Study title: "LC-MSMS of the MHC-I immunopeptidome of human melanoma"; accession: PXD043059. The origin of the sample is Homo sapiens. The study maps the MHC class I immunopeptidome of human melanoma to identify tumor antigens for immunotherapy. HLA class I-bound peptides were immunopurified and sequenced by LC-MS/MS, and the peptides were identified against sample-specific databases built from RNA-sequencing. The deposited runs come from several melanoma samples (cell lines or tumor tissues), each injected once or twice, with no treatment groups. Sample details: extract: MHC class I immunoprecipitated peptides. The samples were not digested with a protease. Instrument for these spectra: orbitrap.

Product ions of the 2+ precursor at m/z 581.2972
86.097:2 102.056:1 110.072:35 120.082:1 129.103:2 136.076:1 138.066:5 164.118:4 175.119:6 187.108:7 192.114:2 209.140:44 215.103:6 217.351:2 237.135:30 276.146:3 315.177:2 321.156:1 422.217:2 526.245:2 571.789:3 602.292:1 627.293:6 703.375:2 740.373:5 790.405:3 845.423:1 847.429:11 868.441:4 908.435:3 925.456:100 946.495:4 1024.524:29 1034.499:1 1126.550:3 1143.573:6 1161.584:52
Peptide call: HVGQLTGMYR
P(correct): 0.99
Mass error: +3.3 ppm
Backbone bonds with an ion: 7 of 9
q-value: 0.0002
Protein's organism: Homo sapiens
Measured neutral mass: 1160.580 Da
Order not fixed by the main ion series: G7-Y9
Peaks accounted for:
86.097 2 imm(L/I)
102.056 1 unknown
110.072 35 imm(H)
120.082 1 unknown
129.103 2 unknown
136.076 1 imm(Y)
138.066 5 unknown
164.118 4 unknown
175.119 6 y1
187.108 7 unknown
192.114 2 unknown
209.140 44 a2
215.103 6 unknown
217.351 2 unknown
237.135 30 b2
276.146 3 b3-18
315.177 2 unknown
321.156 1 y2-17
422.217 2 b4
526.245 2 y4
571.789 3 unknown
602.292 1 unknown
627.293 6 y5
703.375 2 unknown
740.373 5 y6
790.405 3 unknown
845.423 1 unknown
847.429 11 unknown
868.441 4 y7
908.435 3 y8-17
925.456 100 y8
946.495 4 unknown
1024.524 29 y9
1034.499 1 unknown
1126.550 3 unknown
1143.573 6 unknown
1161.584 52 precursor